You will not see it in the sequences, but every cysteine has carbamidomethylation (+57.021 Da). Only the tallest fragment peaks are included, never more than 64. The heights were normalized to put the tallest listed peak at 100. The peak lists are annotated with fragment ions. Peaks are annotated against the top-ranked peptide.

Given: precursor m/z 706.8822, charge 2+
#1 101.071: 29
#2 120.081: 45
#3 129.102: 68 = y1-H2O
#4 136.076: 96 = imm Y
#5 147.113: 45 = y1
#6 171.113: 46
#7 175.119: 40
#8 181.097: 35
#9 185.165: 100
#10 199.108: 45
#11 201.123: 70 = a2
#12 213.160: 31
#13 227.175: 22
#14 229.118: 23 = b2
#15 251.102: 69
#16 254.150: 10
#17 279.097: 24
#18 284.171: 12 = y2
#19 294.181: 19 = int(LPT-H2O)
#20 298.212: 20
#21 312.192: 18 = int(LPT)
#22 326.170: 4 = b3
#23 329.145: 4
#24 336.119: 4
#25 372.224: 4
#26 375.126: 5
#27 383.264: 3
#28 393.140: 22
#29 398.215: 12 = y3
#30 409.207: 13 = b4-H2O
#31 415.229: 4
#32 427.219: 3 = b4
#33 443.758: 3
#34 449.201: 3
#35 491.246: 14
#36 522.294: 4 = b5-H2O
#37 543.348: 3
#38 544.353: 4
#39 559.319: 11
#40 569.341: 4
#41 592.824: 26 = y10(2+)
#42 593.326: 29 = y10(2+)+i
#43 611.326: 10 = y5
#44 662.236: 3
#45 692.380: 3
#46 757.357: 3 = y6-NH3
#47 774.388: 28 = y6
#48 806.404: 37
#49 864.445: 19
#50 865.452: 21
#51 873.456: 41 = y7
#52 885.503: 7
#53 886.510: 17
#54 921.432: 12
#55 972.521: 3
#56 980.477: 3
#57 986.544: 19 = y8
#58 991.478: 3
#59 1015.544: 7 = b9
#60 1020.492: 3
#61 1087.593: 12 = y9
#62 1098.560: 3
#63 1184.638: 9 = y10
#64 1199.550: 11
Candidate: DLPTIVYNVNHK
Match probability: 0.99
PTMs: none
Monoisotopic mass: 1411.7460 Da
Mass error: +2.7 ppm
Explained intensity: 43%
Cleavages seen: 9 of 11
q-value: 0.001
Precursor neutral mass: 1411.750 Da
Residues whose order the peaks leave open: D1-L2, N8-V9

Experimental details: The protease used was trypsin. Data were collected on Q Exactive HF.